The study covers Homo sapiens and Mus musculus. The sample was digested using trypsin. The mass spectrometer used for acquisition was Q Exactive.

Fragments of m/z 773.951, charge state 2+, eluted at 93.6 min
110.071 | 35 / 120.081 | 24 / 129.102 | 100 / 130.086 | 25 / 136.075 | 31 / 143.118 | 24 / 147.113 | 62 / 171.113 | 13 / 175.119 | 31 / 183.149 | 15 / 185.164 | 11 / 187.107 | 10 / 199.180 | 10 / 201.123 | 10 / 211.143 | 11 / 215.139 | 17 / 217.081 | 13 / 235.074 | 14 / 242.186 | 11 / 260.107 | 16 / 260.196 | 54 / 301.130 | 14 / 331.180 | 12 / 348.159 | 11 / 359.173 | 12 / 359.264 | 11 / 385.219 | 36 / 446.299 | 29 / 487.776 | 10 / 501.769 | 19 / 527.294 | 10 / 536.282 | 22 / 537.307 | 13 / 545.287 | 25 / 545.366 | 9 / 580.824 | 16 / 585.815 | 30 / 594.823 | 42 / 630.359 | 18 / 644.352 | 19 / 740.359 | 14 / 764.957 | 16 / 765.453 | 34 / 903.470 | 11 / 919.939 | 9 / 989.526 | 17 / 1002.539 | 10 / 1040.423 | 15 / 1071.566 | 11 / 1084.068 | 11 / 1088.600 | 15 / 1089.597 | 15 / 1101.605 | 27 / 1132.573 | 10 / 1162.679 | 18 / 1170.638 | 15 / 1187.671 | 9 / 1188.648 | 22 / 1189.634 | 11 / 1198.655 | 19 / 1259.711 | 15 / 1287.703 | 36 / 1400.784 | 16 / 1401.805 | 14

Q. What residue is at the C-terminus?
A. It is lysine (K).

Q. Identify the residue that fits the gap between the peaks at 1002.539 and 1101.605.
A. Observed difference: 99.066. Matching residue: valine (V). Residue mass: 99.068.

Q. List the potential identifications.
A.
  RLDKFNEVVSVLK - very high

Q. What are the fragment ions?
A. 120.081 F immonium | 129.102 y1-H2O | 130.086 y1-NH3 | 147.113 y1 | 187.107 int VS | 242.186 y2-H2O | 260.196 y2 | 359.264 y3 | 385.219 b3 | 446.299 y4 | 501.769 b8^2 | 545.366 y5 | 585.815 b10-H2O^2 | 594.823 b10^2 | 630.359 y11-H2O^2 | 644.352 b11^2 | 764.957 precursor-H2O^2 | 903.470 b7 | 1002.539 b8 | 1101.605 b9 | 1162.679 y10 | 1170.638 b10-H2O | 1188.648 b10 | 1259.711 y11-H2O | 1287.703 b11 | 1400.784 b12